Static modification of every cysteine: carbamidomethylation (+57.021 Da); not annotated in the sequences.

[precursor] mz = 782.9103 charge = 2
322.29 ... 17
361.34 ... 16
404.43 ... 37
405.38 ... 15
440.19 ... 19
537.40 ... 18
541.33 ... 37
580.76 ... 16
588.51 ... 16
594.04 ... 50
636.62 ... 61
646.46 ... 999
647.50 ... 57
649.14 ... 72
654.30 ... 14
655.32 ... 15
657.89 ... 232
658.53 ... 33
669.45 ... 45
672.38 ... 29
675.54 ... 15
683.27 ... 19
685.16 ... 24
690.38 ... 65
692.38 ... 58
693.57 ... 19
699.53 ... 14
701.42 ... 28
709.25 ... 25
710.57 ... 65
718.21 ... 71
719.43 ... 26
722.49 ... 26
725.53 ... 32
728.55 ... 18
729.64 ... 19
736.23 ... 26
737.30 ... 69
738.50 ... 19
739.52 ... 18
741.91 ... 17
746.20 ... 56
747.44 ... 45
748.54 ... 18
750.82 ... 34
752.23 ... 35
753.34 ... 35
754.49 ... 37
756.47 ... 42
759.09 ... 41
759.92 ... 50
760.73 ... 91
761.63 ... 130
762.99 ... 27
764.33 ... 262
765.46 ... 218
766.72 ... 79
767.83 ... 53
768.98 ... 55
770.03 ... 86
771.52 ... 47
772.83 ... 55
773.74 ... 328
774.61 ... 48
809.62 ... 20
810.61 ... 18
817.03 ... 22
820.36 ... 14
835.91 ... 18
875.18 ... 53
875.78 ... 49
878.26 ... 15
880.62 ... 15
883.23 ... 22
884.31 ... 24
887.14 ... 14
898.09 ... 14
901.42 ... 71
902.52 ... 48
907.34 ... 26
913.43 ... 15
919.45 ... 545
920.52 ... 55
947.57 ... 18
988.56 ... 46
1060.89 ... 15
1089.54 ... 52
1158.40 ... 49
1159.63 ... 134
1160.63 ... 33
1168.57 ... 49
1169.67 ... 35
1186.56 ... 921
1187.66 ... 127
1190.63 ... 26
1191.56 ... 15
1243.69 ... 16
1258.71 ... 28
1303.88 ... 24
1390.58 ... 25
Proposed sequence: YSKPTLNDPNLFR [99%]
Modifications: none
Chemical formula: C71H109N19O21
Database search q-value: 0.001
Measured neutral mass: 1563.806 Da
Order not fixed by the main ion series: Y1-S2, T5-L6, P9-F12
Peak assignments:
y5: 646.46
y6: 761.63
y9: 1089.54
y10: 1186.56
y11^2: 657.89
b6: 690.38
b8: 919.45
b12: 1390.58
y10-H2O: 1168.57
b6-H2O: 672.38
b8-H2O: 901.42
precursor-H2O^2: 773.74
y5 isotope: 647.50
b8 isotope: 920.52
y10 isotope: 1187.66

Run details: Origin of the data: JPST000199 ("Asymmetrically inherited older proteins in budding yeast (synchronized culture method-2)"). Sampled organism(s): Saccharomyces cerevisiae. The study seeks yeast proteins whose older copies are preferentially retained by mother cells at division, which may contribute to replicative aging. Virgin G1 cells were grown through one synchronized cycle while newly synthesized proteins were labelled with stable-isotope amino acids; mother and daughter cells were then separated and their proteomes analysed in three datasets, each fractionated. Sample conditions: run type: fraction series; material: daughter cells; time: one synchronized cell cycle from virgin G1 cells; fraction: 21. The peptides come from proteins digested with trypsin. Data were collected on LTQ Orbitrap. The fragment scans are low resolution (about ±0.5 m/z).